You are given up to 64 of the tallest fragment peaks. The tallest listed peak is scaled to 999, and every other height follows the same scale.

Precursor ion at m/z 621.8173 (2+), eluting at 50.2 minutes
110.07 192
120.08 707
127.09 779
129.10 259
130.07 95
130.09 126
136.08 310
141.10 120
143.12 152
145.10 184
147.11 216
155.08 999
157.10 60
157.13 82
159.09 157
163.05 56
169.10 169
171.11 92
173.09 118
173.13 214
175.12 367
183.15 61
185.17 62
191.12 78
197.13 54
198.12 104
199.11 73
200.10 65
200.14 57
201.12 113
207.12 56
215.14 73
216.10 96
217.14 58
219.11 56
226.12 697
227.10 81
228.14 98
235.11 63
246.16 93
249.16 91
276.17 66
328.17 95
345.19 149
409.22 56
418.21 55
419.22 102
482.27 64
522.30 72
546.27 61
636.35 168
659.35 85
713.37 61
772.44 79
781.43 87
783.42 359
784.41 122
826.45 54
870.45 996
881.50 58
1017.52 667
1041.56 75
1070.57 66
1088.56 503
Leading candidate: GPAFSFNYIAR
Probability: 0.99
Modified residues: none | Elemental formula: C59H83N15O15 | Theoretical neutral mass: 1241.6193 Da | Matched intensity: 63% | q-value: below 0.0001 | Observed mass: 1241.620 Da | Residues the ladder does not order: G1-P2, Y8-I9
Peak annotations:
y1+: 175.12
y2+: 246.16
y4+: 522.30
y5+: 636.35
y6+: 783.42
y7+: 870.45
y8+: 1017.52
y9+: 1088.56
b2+: 155.08
b3+: 226.12
a2+: 127.09
a3+: 198.12
PA-CO internal: 141.10
PA internal: 169.10
AF-CO internal: 191.12
FS-CO internal: 207.12
AF internal: 219.11
FS internal: 235.11
F immonium: 120.08
Y immonium: 136.08

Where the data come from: Proteins were subjected to digestion with trypsin. Fragmentation by HCD.